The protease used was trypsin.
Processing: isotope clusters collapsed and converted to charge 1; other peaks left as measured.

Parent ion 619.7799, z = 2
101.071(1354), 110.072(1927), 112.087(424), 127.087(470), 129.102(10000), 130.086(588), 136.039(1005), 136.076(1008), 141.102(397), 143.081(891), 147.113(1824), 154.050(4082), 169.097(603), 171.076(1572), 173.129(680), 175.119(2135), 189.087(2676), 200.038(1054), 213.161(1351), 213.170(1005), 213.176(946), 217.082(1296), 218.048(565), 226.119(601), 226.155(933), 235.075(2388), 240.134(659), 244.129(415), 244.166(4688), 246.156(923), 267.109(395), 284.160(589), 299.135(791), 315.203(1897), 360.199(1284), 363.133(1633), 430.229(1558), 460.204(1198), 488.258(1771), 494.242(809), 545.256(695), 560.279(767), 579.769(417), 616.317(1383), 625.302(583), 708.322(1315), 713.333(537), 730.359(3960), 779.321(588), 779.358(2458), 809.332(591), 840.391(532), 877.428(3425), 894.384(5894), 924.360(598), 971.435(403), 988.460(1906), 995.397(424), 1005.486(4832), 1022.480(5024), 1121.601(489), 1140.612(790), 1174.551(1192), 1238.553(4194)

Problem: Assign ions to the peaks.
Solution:
| m/z | ion |
|---|---|
| 147.113 | y1 +K |
| 244.166 | y2 +P |
| 315.203 | y3 +A |
| 430.229 | y4 +D |
| 545.256 | y5 +D |
| 708.322 | y6 +Y |
| 779.358 | y7 +A |
| 894.384 | y8 +D |
| 1022.480 | y9 +K |
| 217.082 | b2 +SE |
| 460.204 | b4 +KD |
| 809.332 | b7 +AYD |
| 924.360 | b8 +D |
| 995.397 | b9 +A |
| 129.102 | y1-18 |
| 130.086 | y1-17 |
| 226.155 | y2-18 |
| 189.087 | a2 |
| 1238.553 | precursor |
| 136.076 | imm. Y |

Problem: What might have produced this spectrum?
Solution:
#1 SEKDAYDDAPK [0.99]

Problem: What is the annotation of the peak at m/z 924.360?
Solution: That's b8 at m/z 924.360, in other words the first 8 residues (SEKDAYDD), charge 1+.

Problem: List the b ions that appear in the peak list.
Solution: b2, b4, b7, b8 and b9.

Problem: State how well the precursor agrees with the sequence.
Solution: m/z (calc) = 619.7804; error = -0.8 ppm.

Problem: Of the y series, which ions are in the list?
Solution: y1, y2, y3, y4, y5, y6, y7, y8 and y9.